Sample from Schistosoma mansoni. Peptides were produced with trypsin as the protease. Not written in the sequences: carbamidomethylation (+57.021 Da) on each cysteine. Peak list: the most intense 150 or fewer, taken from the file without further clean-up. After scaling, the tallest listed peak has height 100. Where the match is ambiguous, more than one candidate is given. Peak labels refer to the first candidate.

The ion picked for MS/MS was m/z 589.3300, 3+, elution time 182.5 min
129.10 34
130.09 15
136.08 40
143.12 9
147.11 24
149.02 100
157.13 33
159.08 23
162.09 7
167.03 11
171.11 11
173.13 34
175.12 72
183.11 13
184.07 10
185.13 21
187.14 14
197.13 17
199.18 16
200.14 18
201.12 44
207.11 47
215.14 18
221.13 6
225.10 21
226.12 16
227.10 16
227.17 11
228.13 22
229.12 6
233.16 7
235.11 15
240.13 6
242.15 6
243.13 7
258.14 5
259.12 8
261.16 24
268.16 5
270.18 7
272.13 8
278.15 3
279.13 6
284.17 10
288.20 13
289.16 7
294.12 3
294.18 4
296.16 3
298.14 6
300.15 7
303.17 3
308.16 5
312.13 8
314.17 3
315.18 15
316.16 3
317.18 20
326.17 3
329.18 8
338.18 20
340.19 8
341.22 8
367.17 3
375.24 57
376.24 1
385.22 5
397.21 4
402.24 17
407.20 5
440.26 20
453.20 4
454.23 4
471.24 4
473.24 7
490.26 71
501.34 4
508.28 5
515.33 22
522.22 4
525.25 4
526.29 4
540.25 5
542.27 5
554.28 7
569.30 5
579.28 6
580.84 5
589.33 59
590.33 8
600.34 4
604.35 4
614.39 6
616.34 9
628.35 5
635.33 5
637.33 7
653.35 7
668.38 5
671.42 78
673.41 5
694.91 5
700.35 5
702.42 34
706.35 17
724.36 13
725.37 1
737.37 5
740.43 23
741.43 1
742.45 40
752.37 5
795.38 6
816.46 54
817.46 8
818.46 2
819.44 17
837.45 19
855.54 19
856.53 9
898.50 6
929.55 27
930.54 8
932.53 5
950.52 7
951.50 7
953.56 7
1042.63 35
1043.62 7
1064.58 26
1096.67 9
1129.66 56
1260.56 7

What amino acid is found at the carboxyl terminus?
R, arginine.

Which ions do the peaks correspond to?
y1 175.12, y2 288.20, y3 375.24, y4 490.26, y6 702.42, y7 816.46, y8 929.55, y9 1042.63, y10 1129.66, b2 185.13, b3 300.15, b6 637.33, b7 724.36, b8 837.45, b9 950.52, b10 1064.58, y4-NH3 473.24, y12-H2O^2+ 668.38, b7-H2O 706.35, b8-H2O 819.44, b9-H2O 932.53, a2 157.13, precursor^3+ 589.33, internal SHS-H2O 294.12, internal SHS 312.13, internal ISH 338.18, internal LIN 341.22, y3 iso1 376.24, y7 iso1 817.46, y7 iso2 818.46, y9 iso1 1043.62

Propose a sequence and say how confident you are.
* IADISHSLINLVDSLR, 99%

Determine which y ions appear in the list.
y1, y2, y3, y4, y6, y7, y8, y9 and y10.